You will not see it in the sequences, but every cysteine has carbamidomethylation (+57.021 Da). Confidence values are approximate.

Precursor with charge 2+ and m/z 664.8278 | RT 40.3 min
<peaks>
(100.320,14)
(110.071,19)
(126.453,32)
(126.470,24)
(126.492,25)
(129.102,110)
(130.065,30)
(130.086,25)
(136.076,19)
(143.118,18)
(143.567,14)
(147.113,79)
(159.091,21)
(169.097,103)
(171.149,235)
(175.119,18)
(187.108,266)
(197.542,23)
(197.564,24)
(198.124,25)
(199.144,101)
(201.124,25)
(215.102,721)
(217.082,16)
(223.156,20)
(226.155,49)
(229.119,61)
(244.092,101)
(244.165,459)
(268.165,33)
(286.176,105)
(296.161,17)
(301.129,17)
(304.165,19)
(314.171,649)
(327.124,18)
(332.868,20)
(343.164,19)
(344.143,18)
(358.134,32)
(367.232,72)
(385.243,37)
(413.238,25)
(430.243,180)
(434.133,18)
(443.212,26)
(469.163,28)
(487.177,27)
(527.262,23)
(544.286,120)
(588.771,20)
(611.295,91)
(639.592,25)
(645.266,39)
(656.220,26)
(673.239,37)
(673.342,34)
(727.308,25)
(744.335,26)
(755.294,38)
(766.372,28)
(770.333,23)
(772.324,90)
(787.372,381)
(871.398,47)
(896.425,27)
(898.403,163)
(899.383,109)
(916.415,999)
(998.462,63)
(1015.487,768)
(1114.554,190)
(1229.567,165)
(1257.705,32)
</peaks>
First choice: VDVVENENWPK
Probability correct: 0.99
PTMs: none
Molecular formula: C59H89N15O20
Calculated monoisotopic mass: 1327.6408 Da
Precursor error: +0.2 ppm
Intensity explained: 83%
Bond coverage: 9 of 10
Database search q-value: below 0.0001
Protein's organism: Sordaria macrospora
Measured neutral mass: 1327.641 Da
Specificity: one end was not made by the enzyme
Ion assignments: 147.113 = y1; 244.165 = y2; 430.243 = y3; 544.286 = y4; 787.372 = y6; 916.415 = y7; 1015.487 = y8; 1114.554 = y9; 1229.567 = y10; 215.102 = b2; 314.171 = b3; 413.238 = b4; 129.102 = y1-H2O; 130.086 = y1-NH3; 226.155 = y2-H2O; 527.262 = y4-NH3; 898.403 = y7-H2O; 899.383 = y7-NH3; 998.462 = y8-NH3; 296.161 = b3-H2O; 187.108 = a2; 286.176 = a3; 385.243 = a4; 171.149 = int(VV-CO); 199.144 = int(VV); 201.124 = int(VE-CO); 229.119 = int(VE); 244.092 = int(EN); 301.129 = int(NW); 358.134 = int(NEN); 443.212 = int(DVVE); 487.177 = int(ENEN); 159.091 = Imm-W

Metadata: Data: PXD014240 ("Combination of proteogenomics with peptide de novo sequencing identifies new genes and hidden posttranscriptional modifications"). Source organism: Sordaria macrospora. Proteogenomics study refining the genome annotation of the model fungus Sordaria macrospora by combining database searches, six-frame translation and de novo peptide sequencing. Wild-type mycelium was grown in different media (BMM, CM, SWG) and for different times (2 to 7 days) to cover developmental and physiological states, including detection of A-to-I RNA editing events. enzyme=trypsin.